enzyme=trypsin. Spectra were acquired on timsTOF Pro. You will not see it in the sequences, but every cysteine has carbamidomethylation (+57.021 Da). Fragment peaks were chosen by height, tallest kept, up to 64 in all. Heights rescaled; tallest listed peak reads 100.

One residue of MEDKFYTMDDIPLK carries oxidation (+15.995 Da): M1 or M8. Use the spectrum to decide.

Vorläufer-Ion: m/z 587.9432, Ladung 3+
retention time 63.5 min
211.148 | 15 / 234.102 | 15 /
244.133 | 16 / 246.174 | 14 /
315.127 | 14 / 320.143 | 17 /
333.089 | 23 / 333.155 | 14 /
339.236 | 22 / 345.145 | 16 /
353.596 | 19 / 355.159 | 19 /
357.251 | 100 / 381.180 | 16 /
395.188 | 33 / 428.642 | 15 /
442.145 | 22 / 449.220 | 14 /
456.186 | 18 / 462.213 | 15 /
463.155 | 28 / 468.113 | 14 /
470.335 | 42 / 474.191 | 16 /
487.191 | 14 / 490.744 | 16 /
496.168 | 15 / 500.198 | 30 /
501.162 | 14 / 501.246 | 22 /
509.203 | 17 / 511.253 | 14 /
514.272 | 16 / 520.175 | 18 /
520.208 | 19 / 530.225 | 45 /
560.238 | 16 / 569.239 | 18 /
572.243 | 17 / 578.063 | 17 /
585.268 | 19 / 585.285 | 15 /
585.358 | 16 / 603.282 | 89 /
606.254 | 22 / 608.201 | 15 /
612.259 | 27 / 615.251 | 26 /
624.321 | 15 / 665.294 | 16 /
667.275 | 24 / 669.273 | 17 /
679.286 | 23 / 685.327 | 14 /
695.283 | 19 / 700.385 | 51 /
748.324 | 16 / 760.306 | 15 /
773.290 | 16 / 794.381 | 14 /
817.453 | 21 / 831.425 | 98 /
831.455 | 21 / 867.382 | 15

Localization to M1 is in line with b4 at 520.208, b5 at 667.275 and y7 at 831.425; localization to M8 is not. Answer: M1 (M(+15.99)EDKFYTMDDIPLK).

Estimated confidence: 99%
Fragment ions:
339.236 y3-H2O
357.251 y3
470.335 y4
520.208 b4
585.358 y5
667.275 b5
700.385 y6
831.425 y7
867.382 b7-CH4SO